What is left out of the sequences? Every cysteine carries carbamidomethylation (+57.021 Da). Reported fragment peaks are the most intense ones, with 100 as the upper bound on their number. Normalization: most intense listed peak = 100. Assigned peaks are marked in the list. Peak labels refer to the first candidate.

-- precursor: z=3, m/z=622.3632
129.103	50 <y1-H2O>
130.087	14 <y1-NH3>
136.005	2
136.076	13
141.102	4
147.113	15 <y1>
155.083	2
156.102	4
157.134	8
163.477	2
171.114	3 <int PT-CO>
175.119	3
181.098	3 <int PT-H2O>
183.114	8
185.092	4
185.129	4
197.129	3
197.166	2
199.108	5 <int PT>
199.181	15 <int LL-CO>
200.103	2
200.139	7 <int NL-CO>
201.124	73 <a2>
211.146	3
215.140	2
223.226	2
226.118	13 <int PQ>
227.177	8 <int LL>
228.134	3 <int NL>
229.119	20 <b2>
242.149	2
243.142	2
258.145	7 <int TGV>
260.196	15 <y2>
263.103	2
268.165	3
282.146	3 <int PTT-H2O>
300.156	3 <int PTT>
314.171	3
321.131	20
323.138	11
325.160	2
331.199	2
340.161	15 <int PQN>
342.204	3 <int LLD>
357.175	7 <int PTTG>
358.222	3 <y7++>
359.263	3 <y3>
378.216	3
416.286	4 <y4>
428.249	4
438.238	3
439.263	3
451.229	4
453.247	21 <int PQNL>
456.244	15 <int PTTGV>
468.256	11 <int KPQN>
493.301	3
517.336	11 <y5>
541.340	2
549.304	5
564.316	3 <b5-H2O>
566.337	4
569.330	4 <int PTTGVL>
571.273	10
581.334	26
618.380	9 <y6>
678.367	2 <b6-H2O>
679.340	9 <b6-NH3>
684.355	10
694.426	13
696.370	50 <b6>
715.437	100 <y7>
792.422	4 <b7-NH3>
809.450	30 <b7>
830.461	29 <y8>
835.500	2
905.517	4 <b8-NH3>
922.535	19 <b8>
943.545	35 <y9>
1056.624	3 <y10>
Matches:
1) DIKPQNLLLDPTTGVLK 99%
Modified residues: none | Monoisotopic mass: 1864.0670 Da | Matched intensity: 76% | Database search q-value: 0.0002

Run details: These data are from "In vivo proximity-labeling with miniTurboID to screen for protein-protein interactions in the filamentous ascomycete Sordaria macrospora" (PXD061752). Sampled organism(s): Sordaria macrospora. Protein digestion was performed with trypsin. Measurements were performed with Q Exactive HF as the instrument. Fragment peaks have been charge-reduced to 1+ wherever their charge could be determined.